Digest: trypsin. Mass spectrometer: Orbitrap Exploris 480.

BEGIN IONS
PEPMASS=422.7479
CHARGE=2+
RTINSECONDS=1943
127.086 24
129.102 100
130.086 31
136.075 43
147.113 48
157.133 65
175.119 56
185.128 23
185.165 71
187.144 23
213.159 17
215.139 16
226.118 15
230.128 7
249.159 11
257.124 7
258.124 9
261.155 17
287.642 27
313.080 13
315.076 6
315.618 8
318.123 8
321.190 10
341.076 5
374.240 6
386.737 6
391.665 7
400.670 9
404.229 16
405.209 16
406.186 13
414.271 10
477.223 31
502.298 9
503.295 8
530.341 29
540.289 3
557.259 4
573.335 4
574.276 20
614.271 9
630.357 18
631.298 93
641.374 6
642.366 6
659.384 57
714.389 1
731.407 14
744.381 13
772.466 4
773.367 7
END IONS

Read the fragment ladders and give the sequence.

With m/z 422.7479 and charge 2+, the precursor has a neutral mass of 843.481 Da.

y series from the C-terminal end, starting value H2O + H+ (19.018):
y1 147.113: +128.095 = K
y2 261.155: +114.042 = N
y3 374.240: +113.085 = L/I
y? 502.298: +128.058 = a gap (could be Q, or A + G, in either order)
y? 573.335: +71.037 = A
y? 630.357: +57.022 = G
y? 731.407: +101.050 = T
From the final y ion to the full peptide (MH+): 113.08 = L/I

These singly charged ions give only part of the sequence: LTGA[128.058 Da]LNK. Mass does not tell L from I, so L stands for either.

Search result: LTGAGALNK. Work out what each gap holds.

GA accounts for the 128.058 gap (calc. 128.059).
Its calculated mass is 843.481 Da, and the precursor gives 843.481.

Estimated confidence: very high, 99%
Peak annotations: 129.102 = y1-H2O, 130.086 = y1-NH3, 147.113 = y1, 187.144 = a2, 215.139 = b2, 261.155 = y2, 374.240 = y3, 502.298 = y5, 573.335 = y6, 630.357 = y7, 731.407 = y8